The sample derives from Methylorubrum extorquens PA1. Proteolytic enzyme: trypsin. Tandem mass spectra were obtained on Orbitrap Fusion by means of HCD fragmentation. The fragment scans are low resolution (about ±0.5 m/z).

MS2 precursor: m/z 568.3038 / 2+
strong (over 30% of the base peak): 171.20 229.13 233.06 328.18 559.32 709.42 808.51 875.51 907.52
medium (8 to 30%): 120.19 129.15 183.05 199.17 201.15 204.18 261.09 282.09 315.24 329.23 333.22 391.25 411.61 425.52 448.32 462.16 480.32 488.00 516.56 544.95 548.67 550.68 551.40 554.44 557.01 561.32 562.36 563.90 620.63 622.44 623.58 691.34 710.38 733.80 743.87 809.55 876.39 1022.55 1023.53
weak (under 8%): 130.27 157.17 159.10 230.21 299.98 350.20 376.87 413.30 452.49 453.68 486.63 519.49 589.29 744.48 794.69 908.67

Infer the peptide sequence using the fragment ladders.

The precursor is at m/z 568.3038, its charge is 2+, and its neutral mass is 1134.593 Da.

The y series goes from the C-terminus, and its starting value is water plus a proton (19.018):
y2 204.18: +185.16 = a mass that would fit A + N, or G + K/Q
y3 333.22: +129.04 = E
y4 480.32: +147.10 = F
y5 551.40: +71.08 = A
y6 622.44: +71.04 = A
y7 709.42: +86.98 = S
y8 808.51: +99.09 = V
y9 907.52: +99.01 = V
y10 1022.55: +115.03 = D
Last y -> MH+ (whole peptide): 113.05 = L/I

Take a proton (1.007) as the start and read the b series from the N-terminus:
b2 229.13: +228.12 = a mass that would fit D + L/I, or E + V, or M + P, or N + N
b3 328.18: +99.05 = V

Putting the steps together: LDVVSAAFE[gap 185.16]. This is not a full sequence. Mass does not tell L from I, so L stands for either.

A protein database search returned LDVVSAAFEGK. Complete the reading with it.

The gap of 185.16 is GK, calculated 185.116.
Whole peptide: calculated 1134.592 Da, measured 1134.593.

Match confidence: 99%
Peak labels: {"709.42": "y7+", "229.13": "b2+", "808.51": "y8+", "328.18": "b3+", "559.32": "precursor-H2O++", "907.52": "y9+", "120.19": "imm F", "710.38": "y7+ iso1", "201.15": "a2+", "551.40": "y5+", "622.44": "y6+", "333.22": "y3+", "315.24": "y3-H2O+", "204.18": "y2+", "480.32": "y4+", "1022.55": "y10+", "809.55": "y8+ iso1", "691.34": "y7-H2O+", "129.15": "y1-H2O+", "1023.53": "y10+ iso1", "623.58": "y6+ iso1", "908.67": "y9+ iso1"}